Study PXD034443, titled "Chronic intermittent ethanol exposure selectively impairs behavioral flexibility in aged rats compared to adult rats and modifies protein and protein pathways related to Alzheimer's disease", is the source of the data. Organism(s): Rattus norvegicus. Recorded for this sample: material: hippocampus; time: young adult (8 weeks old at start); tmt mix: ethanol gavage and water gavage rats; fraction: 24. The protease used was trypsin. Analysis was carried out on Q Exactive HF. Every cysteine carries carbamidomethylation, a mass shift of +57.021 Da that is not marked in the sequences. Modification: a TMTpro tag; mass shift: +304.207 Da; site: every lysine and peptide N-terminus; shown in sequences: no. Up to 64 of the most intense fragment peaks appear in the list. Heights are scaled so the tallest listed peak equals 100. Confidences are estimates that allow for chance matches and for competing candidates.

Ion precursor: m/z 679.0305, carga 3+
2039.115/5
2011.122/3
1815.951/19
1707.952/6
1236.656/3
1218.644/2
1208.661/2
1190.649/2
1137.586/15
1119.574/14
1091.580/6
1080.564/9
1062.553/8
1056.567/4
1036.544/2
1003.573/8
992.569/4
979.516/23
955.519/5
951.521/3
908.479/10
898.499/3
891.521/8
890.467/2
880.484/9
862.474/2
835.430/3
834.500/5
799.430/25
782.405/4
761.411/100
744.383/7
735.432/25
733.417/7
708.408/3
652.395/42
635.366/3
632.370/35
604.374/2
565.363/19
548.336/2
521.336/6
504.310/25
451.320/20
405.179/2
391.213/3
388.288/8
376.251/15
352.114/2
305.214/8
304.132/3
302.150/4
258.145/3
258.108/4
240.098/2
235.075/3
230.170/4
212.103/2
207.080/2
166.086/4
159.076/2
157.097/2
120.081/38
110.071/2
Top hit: AQQEFATGVM(+15.99)SNK
Assignment confidence: very strong, 99%
Other possibilities: -
Calculated mass: 2034.0701 Da
Mass error: -0.2 ppm
Intensity explained: 85%
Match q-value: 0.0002
Protein's organism: Rattus norvegicus
Residues the ladder does not order: none
Annotation:
451.320 → y1
565.363 → y2
652.395 → y3
799.430 → y4
898.499 → y5
955.519 → y6
1056.567 → y7
376.251 → b1
504.310 → b2
632.370 → b3
761.411 → b4
908.479 → b5
979.516 → b6
1080.564 → b7
1137.586 → b8
1236.656 → b9
548.336 → y2-NH3
635.366 → y3-NH3
735.432 → y4-CH4SO
782.405 → y4-NH3
391.213 → y4-H2O^2+
834.500 → y5-CH4SO
880.484 → y5-H2O
891.521 → y6-CH4SO
992.569 → y7-CH4SO
744.383 → b4-NH3
890.467 → b5-H2O
1062.553 → b7-H2O
1119.574 → b8-H2O
1218.644 → b9-H2O
604.374 → a3
733.417 → a4
951.521 → a6
1208.661 → a9
157.097 → int GV
159.076 → int TG
207.080 → int M(+15.99)S-CO
235.075 → int M(+15.99)S
240.098 → int QE-H2O
258.108 → int QE
258.145 → int TGV
304.132 → int GVM(+15.99)
405.179 → int QEF
120.081 → Imm-F
305.214 → whole tag